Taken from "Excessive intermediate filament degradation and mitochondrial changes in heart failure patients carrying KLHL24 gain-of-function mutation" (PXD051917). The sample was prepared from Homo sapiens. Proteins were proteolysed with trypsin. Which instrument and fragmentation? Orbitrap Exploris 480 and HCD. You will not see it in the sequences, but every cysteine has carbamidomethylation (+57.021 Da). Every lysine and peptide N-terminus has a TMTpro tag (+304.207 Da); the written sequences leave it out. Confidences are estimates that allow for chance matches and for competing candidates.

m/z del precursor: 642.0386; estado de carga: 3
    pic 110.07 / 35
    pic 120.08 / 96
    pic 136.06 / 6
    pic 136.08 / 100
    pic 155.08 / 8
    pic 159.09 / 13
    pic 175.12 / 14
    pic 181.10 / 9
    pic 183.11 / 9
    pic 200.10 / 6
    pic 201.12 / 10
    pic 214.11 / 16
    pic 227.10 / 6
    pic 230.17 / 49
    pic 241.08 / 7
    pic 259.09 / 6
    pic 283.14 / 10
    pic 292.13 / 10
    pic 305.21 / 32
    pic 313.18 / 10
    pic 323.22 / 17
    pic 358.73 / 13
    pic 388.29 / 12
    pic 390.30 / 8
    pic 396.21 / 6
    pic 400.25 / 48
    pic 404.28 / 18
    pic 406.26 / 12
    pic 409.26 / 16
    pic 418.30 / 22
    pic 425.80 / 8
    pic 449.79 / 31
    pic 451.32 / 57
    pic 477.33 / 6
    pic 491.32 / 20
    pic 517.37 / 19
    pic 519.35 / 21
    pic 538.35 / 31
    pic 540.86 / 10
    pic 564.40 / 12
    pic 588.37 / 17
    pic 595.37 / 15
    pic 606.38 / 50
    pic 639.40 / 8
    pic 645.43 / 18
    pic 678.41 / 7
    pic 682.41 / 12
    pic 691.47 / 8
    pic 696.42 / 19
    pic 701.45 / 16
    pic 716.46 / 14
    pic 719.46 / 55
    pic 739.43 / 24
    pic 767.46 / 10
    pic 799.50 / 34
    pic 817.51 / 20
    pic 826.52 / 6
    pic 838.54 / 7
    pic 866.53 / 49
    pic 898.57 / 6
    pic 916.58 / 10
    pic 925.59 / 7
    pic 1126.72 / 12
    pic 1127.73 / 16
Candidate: TLSIFYQAGTSK
Certainty: 99%
Elemental formula: C76[13C]14H144N16[15N]4O25
Matched intensity: 49%
Backbone bonds with an ion: 10 of 11
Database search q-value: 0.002
Organism: Homo sapiens
Neutral mass: 1923.094 Da
Residues the ladder does not order: Y6-Q7
Fragment ions: imm. F 120.08; imm. Y 136.08; internal-LS-18 183.11; internal-QA 200.10; internal-LS 201.12; internal-YQ 292.13; intact tag 305.21; b1 406.26; y1 451.32; b2 519.35; y2 538.35; b3-18 588.37; b3 606.38; y3 639.40; y4-18 678.41; a4 691.47; y4 696.42; b4-18 701.45; b4 719.46; y5 767.46; b5 866.53